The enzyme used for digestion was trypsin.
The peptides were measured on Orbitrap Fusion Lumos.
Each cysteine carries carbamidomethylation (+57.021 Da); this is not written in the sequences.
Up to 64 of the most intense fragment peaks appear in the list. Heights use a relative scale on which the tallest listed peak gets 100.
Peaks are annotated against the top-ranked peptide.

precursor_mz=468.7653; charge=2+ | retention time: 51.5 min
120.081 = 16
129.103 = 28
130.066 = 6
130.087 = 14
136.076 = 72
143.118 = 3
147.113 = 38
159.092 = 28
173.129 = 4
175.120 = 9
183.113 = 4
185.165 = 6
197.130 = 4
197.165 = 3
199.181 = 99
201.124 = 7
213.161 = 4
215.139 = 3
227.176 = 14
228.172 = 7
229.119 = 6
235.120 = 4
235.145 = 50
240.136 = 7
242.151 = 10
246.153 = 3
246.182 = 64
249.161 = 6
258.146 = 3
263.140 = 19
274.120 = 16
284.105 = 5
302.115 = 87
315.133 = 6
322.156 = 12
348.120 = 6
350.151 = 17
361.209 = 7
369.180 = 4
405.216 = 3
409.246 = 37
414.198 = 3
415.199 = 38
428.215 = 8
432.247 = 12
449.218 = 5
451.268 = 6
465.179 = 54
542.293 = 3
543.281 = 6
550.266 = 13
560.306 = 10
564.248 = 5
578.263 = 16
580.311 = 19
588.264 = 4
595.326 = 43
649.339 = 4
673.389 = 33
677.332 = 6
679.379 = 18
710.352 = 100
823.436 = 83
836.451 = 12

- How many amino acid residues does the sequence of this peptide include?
  It has 7 residues.

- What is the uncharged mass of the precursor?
  It comes to 935.516 Da, via (m/z − 1.00728) × 2.

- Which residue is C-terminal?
  That is lysine (K).

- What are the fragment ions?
  147.113 -> y1 +K, 246.182 -> y2 +V, 409.246 -> y3 +Y, 595.326 -> y4 +W, 710.352 -> y5 +D, 823.436 -> y6 +L, 227.176 -> b2 +IL, 129.103 -> y1-H2O, 130.087 -> y1-NH3, 228.172 -> y2-H2O, 199.181 -> a2, 201.124 -> internal LD-CO, 229.119 -> internal LD, 235.145 -> internal YV-CO, 263.140 -> internal YV, 274.120 -> internal DW-CO, 302.115 -> internal DW, 322.156 -> internal WY-CO, 350.151 -> internal WY, 415.199 -> internal LDW, 449.218 -> internal WYV, 465.179 -> internal DWY, 564.248 -> internal DWYV, 578.263 -> internal LDWY, 136.076 -> immonium Y, 159.092 -> immonium W

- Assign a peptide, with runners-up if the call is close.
  ILDWYVK
Probability: 0.99
Competing matches: -

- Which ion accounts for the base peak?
  At m/z 710.352: y5, corresponding to the last 5 residues (DWYVK), charge 1+.

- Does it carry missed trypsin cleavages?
  No missed sites.

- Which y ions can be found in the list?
  y1, y2, y3, y4, y5 and y6.